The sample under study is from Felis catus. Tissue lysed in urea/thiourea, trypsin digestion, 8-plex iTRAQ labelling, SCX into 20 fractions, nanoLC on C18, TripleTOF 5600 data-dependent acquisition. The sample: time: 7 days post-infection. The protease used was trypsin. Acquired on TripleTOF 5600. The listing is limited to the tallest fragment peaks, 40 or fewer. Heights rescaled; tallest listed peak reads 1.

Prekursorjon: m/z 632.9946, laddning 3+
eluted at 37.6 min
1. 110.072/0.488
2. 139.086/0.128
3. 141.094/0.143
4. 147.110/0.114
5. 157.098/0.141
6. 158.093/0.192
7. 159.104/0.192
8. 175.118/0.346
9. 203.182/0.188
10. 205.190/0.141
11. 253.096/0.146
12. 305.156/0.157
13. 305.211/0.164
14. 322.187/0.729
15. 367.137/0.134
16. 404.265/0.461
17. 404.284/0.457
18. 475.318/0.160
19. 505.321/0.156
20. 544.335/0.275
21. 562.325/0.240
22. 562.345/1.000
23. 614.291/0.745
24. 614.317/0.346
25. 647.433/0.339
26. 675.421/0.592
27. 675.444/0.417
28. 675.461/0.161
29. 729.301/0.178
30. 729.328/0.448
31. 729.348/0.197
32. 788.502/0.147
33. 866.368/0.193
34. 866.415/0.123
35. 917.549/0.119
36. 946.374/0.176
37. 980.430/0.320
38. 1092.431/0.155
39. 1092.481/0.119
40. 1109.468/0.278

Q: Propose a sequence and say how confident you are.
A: [iTRAQ8plex]-VTGLIENHDYEFR (0.99)

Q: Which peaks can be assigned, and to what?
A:
ion	m/z
imm H	110.07
y1-NH3	158.09
y1	175.12
y2-NH3	305.16
cleaved tag	305.21
y2	322.19
internal-NHD	367.14
b1	404.28
b2	505.32
b3-H2O	544.34
b3	562.35
y4	614.29
a4	647.43
b4	675.44
y5	729.33
y6	866.37
b6	917.55
y7	980.43
y8-NH3	1092.43
y8	1109.47

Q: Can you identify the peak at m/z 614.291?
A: m/z 614.291 = y4; the last 4 residues (YEFR), charge 1+.

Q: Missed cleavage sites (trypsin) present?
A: There are none.

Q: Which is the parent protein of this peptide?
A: Titin (TTN, A0ABI8A553), residues 24941 to 24953.

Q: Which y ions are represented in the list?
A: y1, y2, y4, y5, y6, y7 and y8.